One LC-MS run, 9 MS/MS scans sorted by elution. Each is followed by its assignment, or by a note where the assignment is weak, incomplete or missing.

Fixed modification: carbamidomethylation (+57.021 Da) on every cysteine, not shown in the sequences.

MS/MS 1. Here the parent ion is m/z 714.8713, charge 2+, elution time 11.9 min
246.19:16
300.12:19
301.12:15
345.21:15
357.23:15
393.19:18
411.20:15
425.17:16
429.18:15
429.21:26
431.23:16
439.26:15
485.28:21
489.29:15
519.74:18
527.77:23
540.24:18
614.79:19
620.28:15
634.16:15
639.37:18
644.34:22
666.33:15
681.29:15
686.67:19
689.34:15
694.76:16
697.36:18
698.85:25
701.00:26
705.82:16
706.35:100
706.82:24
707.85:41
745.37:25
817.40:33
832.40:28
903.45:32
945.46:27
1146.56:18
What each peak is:
| m/z | ion |
|---|---|
| 246.19 | y2 |
| 817.40 | y7 |
| 945.46 | y8 |
| 519.74 | b10-NH3²⁺ |
| 706.35 | precursor-NH3²⁺ |
First choice: GKGLQQAEENQVK
Assignment confidence: fairly confident
Neutral mass: 1427.728 Da
Order taken from the database: G1-Q5, A7-Q11, V12-K13

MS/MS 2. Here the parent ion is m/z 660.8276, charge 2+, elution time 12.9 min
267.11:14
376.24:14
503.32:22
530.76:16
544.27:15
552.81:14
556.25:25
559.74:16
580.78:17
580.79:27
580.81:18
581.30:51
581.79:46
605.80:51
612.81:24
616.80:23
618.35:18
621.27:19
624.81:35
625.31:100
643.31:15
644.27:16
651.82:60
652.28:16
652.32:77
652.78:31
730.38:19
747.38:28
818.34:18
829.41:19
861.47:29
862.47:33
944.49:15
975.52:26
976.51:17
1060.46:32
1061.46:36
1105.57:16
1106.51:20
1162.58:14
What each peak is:
| m/z | ion |
|---|---|
| 861.47 | y7 |
| 976.51 | y8 |
| 1061.46 | b9 |
| 651.82 | precursor-H2O²⁺ |
| 652.32 | precursor-NH3²⁺ |
First choice: NVMDYLNPNIK
Assignment confidence: doubtful
Neutral mass: 1319.641 Da

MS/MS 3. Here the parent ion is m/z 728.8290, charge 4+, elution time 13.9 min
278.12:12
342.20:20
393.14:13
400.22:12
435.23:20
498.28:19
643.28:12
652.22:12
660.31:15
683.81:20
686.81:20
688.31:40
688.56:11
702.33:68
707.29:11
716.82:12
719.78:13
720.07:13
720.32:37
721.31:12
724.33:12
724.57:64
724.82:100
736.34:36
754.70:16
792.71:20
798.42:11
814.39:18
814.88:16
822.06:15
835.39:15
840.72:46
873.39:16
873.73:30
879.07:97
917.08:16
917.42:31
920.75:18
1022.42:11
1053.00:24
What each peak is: none
First choice: none found
Neutral mass: 2911.287 Da

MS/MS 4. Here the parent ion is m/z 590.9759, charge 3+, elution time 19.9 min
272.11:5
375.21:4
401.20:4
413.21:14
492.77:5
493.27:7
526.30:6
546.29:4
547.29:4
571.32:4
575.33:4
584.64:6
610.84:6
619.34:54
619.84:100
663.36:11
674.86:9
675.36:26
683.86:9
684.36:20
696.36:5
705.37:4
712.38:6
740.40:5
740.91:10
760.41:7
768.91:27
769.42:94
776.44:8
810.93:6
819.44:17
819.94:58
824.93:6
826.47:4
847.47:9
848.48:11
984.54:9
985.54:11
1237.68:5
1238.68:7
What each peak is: none
First choice: no confident match
Neutral mass: 1769.906 Da
Part of the spectrum fits: MTGLEPGVHAIHIHEK (3+, m/z 590.31): y3 413.21, y4 526.30, y5 663.36, y6 776.44, y7 847.47, y8 984.54, y11 1237.68

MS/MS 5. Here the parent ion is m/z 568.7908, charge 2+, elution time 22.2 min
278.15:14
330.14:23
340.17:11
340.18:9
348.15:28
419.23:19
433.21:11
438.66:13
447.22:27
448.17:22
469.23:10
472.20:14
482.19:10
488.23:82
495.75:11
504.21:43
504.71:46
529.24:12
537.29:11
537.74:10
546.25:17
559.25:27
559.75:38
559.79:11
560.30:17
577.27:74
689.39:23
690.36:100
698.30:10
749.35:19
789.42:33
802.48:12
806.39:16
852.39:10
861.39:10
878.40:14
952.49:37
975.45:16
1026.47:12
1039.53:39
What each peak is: none
First choice: no reliable match
Neutral mass: 1135.567 Da

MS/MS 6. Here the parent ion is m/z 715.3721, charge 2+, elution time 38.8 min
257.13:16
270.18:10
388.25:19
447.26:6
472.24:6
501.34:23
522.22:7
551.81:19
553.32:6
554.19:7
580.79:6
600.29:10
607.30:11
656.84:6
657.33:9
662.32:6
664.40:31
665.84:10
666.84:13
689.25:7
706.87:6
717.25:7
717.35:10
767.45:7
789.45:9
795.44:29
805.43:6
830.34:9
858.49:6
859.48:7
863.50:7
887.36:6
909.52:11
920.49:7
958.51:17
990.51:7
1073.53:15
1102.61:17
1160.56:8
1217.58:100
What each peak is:
| m/z | ion |
|---|---|
| 388.25 | y4 |
| 501.34 | y5 |
| 664.40 | y6 |
| 795.44 | y7 |
| 958.51 | y8 |
| 1073.53 | y9 |
| 1160.56 | y10 |
| 580.79 | y10²⁺ |
| 1217.58 | y11 |
| 665.84 | y12²⁺ |
| 270.18 | b3 |
| 472.24 | b5 |
| 600.29 | y11-H2O²⁺ |
| 656.84 | y12-H2O²⁺ |
| 657.33 | y12-NH3²⁺ |
| 447.26 | internal-YLGL |
First choice: VIGSDYMYLGLAK
Assignment confidence: confident
Neutral mass: 1428.730 Da
Order taken from the database: G10-K13

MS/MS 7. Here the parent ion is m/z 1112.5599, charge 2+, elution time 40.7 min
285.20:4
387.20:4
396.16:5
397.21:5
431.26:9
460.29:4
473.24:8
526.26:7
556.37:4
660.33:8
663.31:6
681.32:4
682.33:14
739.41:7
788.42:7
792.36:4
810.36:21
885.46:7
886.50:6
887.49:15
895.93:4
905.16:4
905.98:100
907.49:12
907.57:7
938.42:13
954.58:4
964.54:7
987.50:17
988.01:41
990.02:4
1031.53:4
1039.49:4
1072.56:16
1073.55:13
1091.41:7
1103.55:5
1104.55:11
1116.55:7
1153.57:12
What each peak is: none
First choice: unidentified
Neutral mass: 2223.105 Da

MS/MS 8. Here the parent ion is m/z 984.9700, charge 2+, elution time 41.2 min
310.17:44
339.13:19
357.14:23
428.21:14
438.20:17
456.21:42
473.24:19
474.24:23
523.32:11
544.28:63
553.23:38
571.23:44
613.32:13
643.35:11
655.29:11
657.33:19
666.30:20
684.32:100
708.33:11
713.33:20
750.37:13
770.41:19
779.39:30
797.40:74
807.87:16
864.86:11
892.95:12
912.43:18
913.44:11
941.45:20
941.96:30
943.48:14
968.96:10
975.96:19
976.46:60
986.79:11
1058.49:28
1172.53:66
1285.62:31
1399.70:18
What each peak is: none
First choice: unknown
Neutral mass: 1967.925 Da
Part of the spectrum fits: SPGDVDLLNNNWVAYYK (2+, m/z 984.47): y2 310.17, b4 357.14, b5 456.21, y3 473.24, y4 544.28, b6 571.23, y5 643.35, b7 684.32, b8 797.40

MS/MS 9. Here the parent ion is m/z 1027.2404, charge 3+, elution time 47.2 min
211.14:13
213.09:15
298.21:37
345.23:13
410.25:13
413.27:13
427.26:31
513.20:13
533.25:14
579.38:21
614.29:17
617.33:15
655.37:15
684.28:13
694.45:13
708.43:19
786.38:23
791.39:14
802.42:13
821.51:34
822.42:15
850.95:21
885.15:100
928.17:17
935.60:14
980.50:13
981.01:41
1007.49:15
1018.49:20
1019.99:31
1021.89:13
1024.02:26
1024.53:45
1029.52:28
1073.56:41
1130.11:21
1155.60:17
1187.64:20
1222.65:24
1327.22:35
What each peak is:
| m/z | ion |
|---|---|
| 980.50 | y17²⁺ |
| 1024.02 | y18²⁺ |
| 1073.56 | y19²⁺ |
| 1130.11 | y20²⁺ |
| 1327.22 | y24²⁺ |
| 928.17 | y25³⁺ |
| 298.21 | b3 |
| 427.26 | b4 |
| 708.43 | b7 |
| 821.51 | b8 |
| 822.42 | y7-NH3 |
| 413.27 | internal-ILVS |
First choice: AILEPLAILVSPYAPHIAEELWAQLGHK
Assignment confidence: fairly confident
Neutral mass: 3078.699 Da
Order taken from the database: A1-L3, P5-A7, P12-K28

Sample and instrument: Source organism: Flavobacterium sp. F52. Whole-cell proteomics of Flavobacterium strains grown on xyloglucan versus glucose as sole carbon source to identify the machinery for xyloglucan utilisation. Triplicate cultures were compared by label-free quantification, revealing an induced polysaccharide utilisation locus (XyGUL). The sample: strain: DSM2064 (UW101); material: whole cells; medium: minimal A medium with xyloglucan. The protease here was trypsin. Instrument for these spectra: Orbitrap Fusion.